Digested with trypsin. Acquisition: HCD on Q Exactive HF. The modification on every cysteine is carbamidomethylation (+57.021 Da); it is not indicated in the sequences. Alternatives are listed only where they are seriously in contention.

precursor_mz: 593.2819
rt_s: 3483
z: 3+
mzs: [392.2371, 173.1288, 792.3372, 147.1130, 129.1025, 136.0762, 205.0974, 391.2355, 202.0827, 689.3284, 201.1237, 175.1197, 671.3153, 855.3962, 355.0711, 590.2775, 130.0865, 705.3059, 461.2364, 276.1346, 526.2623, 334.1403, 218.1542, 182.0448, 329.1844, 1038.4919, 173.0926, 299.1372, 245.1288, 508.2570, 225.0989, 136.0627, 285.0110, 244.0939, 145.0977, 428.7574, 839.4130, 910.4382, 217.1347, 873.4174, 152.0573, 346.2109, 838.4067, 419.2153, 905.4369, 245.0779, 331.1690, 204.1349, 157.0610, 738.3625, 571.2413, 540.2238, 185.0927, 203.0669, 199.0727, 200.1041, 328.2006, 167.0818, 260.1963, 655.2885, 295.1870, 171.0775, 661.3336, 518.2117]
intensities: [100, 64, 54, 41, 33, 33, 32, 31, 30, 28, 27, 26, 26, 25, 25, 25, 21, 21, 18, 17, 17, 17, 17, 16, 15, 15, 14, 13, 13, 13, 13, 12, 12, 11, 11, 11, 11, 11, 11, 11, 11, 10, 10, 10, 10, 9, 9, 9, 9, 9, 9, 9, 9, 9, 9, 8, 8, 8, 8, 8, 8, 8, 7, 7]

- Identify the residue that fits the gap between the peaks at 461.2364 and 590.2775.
  Gap 129.0411: glutamate (E), residue mass 129.0426.

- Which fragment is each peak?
  m/z 147.1130: y1
m/z 218.1542: y2
m/z 346.2109: y3
m/z 461.2364: y4
m/z 590.2775: y5
m/z 705.3059: y6
m/z 792.3372: y7
m/z 201.1237: b2
m/z 526.2623: b5
m/z 689.3284: b6
m/z 873.4174: b8
m/z 129.1025: y1-H2O
m/z 130.0865: y1-NH3
m/z 328.2006: y3-H2O
m/z 329.1844: y3-NH3
m/z 508.2570: b5-H2O
m/z 671.3153: b6-H2O
m/z 855.3962: b8-H2O
m/z 173.1288: a2
m/z 661.3336: a6
m/z 167.0818: int. PS-H2O
m/z 185.0927: int. PS
m/z 200.1041: int. QA
m/z 203.0669: int. SD
m/z 225.0989: int. SH
m/z 244.0939: int. DQ
m/z 245.0779: int. DE
m/z 136.0762: imm. Y

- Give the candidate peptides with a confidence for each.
  1. SISHTYPSLSDEDQAK, firm